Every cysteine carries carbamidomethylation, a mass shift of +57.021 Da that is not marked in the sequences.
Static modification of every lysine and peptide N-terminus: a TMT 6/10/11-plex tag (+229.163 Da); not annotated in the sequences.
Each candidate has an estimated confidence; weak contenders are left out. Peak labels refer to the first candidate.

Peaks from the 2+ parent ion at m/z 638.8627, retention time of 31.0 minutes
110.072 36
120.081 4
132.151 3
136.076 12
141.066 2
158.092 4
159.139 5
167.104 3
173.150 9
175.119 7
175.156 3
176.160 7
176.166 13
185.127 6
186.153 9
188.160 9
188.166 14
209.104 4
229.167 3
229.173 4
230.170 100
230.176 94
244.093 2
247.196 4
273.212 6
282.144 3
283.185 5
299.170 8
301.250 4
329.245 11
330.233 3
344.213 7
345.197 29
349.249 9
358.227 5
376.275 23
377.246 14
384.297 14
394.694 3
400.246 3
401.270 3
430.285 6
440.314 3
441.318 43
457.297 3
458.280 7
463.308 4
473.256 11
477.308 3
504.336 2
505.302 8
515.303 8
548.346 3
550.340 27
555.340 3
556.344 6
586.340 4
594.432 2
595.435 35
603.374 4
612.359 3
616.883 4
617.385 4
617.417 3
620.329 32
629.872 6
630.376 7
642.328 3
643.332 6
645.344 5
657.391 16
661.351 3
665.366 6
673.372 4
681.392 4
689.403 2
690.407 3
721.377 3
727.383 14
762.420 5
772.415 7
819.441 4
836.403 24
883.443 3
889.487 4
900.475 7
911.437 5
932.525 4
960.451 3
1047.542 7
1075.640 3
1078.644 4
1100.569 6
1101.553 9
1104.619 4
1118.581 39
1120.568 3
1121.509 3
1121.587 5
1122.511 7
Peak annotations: 376.275 [y1 +K], 463.308 [y2 +S], 550.340 [y3 +S], 665.366 [y4 +N(deam)], 762.420 [y5 +P], 819.441 [y6 +G], 932.525 [y7 +L], 345.197 [b1 +D], 458.280 [b2 +L], 515.303 [b3 +G], 612.359 [b4 +P], 727.383 [b5 +N(deam)], 883.443 [b7-H2O], 430.285 [a2], 230.170 [whole tag]
Best hit: DLGPN(deam)SSK
Conf.: 0.90
Molecular formula: C49[13C]8H95N11[15N]2O19; Theoretical neutral mass: 1275.7076 Da; Matched intensity: 25%; Bond coverage: 7 of 7; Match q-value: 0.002; Protein: Calpain-1 catalytic subunit (CAPN1, P07384)

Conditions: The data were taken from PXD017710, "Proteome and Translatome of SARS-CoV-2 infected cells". Sample species: Homo sapiens. Conditions of this sample: run type: fraction series; material: cells; fraction: 3. The protease here was trypsin. MS instrument: Q Exactive HF | fragmentation: HCD.